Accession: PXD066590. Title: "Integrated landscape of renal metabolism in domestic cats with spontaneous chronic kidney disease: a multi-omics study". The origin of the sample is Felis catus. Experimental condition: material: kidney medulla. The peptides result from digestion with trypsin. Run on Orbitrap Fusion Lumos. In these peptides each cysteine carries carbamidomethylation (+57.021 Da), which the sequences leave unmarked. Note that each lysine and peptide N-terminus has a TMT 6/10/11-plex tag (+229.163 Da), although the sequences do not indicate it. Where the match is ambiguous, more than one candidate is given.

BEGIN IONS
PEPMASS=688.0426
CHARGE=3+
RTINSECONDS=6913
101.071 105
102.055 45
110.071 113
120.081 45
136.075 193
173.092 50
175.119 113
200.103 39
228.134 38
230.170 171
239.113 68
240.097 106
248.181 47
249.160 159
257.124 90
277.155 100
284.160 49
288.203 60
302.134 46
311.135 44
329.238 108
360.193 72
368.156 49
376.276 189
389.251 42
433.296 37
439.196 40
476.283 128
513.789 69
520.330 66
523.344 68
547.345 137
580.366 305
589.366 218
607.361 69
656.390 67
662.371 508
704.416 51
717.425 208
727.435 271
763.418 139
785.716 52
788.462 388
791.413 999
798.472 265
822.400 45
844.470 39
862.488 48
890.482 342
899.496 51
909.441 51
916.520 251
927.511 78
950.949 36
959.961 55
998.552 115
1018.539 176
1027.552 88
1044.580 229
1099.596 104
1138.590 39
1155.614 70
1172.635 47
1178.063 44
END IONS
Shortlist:
* VFADEVQQQAQLSTIR, probability 99%
Chemical formula: C87[13C]4H149N24[15N]O29
Protein: Eukaryotic translation initiation factor 3 subunit L (EIF3L, A0ABI8A5A2)
Position in protein: 511-526
Taxon: Felis catus
Neutral mass: 2061.106 Da
Order taken from the database: F2-A3
Labelled peaks: {"y1": 175.119, "y2": 288.203, "y3": 389.251, "y4": 476.283, "y5": 589.366, "y6": 717.425, "y7": 788.462, "y8": 916.520, "y9": 1044.580, "y10": 1172.635, "b1": 329.238, "b3": 547.345, "b4": 662.371, "b5": 791.413, "b6": 890.482, "b7": 1018.539, "y8-NH3": 899.496, "y9-NH3": 1027.552, "y9-H2O 2+": 513.789, "y10-NH3": 1155.614, "a5": 763.418, "a6": 862.488, "int. QA": 200.103, "int. VQ": 228.134, "int. QQ": 257.124, "immonium Q": 101.071, "immonium E": 102.055, "immonium F": 120.081, "tag ion": 230.170}